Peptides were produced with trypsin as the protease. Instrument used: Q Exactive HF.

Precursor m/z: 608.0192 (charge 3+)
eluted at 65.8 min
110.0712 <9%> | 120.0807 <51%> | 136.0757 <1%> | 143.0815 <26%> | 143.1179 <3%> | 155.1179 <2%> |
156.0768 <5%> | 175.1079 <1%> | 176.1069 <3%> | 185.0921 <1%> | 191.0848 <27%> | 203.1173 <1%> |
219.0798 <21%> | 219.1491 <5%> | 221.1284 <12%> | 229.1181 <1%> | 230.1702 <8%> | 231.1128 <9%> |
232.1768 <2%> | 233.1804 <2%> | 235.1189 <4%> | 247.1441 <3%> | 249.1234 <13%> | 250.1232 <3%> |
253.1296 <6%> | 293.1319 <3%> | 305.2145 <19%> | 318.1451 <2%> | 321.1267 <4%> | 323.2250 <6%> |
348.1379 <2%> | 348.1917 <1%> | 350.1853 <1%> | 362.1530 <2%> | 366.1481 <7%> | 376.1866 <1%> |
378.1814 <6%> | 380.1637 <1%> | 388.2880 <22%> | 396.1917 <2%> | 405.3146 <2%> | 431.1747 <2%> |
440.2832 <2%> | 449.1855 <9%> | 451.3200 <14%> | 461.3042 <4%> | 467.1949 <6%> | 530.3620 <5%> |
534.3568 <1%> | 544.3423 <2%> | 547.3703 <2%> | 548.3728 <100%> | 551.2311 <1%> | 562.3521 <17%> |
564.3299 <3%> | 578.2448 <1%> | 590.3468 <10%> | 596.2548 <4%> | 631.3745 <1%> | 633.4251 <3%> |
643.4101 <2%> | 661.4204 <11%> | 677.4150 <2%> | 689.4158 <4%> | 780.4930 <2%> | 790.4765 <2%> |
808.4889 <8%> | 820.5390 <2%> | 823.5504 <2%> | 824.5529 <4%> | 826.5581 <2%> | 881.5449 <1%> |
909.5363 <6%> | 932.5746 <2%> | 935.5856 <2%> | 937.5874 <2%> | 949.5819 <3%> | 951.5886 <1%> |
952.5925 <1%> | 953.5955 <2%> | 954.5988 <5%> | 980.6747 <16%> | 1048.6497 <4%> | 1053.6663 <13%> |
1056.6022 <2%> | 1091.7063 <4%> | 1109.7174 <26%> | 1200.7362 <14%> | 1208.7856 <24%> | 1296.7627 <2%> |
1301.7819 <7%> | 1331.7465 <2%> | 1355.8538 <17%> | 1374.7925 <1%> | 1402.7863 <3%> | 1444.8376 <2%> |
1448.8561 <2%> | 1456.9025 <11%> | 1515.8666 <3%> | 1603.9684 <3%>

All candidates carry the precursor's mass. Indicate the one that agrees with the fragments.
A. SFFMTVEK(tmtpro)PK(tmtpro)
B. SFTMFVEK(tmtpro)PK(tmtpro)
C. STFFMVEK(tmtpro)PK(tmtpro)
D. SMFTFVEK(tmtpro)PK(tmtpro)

Candidate D: SMFTFVEK(tmtpro)PK(tmtpro). The number of matched b and y ions is 5 for A, 7 for B, 5 for C and 11 for D.

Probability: 0.99
Annotated peaks: y1 at 451.3200 | y2 at 548.3728 | y3 at 980.6747 | y4 at 1109.7174 | y5 at 1208.7856 | y6 at 1355.8538 | y7 at 1456.9025 | y8 at 1603.9684 | b2 at 219.0798 | b3 at 366.1481 | b4 at 467.1949 | y2-H2O at 530.3620 | y4-H2O at 1091.7063 | b3-H2O at 348.1379 | b4-H2O at 449.1855 | b5-H2O at 596.2548 | a2 at 191.0848 | int. FV-CO at 219.1491 | int. FT-CO at 221.1284 | int. VE at 229.1181 | int. FT-H2O at 231.1128 | int. FV at 247.1441 | int. FT at 249.1234 | int. TFV at 348.1917 | int. MFT-H2O at 362.1530 | int. FVE at 376.1866 | int. FTF-H2O at 378.1814 | int. MFT at 380.1637 | int. FTF at 396.1917 | int. EK(tmtpro)-CO at 534.3568 | int. EK(tmtpro)-H2O at 544.3423 | int. EK(tmtpro) at 562.3521 | int. VEK(tmtpro)-H2O at 643.4101 | int. VEK(tmtpro) at 661.4204 | int. FVEK(tmtpro) at 808.4889 | Imm-F at 120.0807 | whole tag at 305.2145